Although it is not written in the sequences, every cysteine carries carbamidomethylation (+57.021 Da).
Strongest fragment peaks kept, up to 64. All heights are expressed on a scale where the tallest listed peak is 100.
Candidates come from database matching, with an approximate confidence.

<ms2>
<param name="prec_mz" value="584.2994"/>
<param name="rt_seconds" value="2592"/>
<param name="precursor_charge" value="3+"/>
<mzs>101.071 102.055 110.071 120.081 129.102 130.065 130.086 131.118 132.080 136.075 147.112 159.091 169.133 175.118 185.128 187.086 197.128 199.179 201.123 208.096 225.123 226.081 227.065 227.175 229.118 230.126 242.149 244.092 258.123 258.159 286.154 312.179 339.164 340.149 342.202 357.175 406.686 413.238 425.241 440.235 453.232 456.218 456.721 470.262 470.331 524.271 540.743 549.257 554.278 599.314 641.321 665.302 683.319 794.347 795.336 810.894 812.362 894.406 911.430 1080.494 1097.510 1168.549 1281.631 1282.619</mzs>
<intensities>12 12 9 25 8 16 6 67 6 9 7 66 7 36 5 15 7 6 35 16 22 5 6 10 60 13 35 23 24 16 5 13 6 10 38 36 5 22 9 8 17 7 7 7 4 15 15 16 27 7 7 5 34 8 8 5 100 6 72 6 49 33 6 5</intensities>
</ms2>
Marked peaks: [(101.071, "Imm-Q"), (102.055, "Imm-E"), (110.071, "Imm-H"), (159.091, "Imm-W"), (175.118, "y_1"), (185.128, "LA internal"), (199.179, "LL-28 internal"), (201.123, "DL-28 internal"), (225.123, "b_2-17"), (227.175, "LL internal"), (229.118, "DL internal"), (230.126, "AW-28 internal"), (242.149, "b_2"), (244.092, "QD internal"), (258.123, "AW internal"), (258.159, "WV-28 internal"), (286.154, "WV internal"), (312.179, "y_2"), (339.164, "b_3-18"), (340.149, "b_3-17"), (342.202, "DLL internal"), (357.175, "b_3"), (406.686, "y_6(2+)"), (413.238, "DLLA internal"), (440.235, "y_3"), (453.232, "b_4-17"), (456.218, "y_7(2+)"), (456.721, "y_7(2+) isotope"), (470.262, "b_4"), (540.743, "y_8-17(2+)"), (549.257, "y_8(2+)"), (554.278, "y_4"), (641.321, "y_10(2+)"), (683.319, "y_5"), (794.347, "y_6-18"), (795.336, "y_6-17"), (810.894, "y_13-17(2+)"), (812.362, "y_6"), (894.406, "y_7-17"), (911.430, "y_7"), (1097.510, "y_8"), (1168.549, "y_9"), (1281.631, "y_10")]
Assignment: LQDLLAWVEENQHR
ID confidence: 0.99
Could also be: n/a
Mods: none | Calculated mass: 1749.8798 Da | Mass error: -2.0 ppm | Share of listed intensity explained: 79% | Source protein: Plectin (PLEC, Q15149) | Position in protein: 662-675 | Taxon: Homo sapiens | Precursor neutral mass: 1749.876 Da | Residues whose order the peaks leave open: L1-Q2

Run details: The sample is from Homo sapiens. The sample: run type: fraction series; strain: HCCLM3; material: cells; health: hepatocellular carcinoma; method: Q Exactive, data-dependent LC-MS/MS. Spectra were acquired by HCD fragmentation.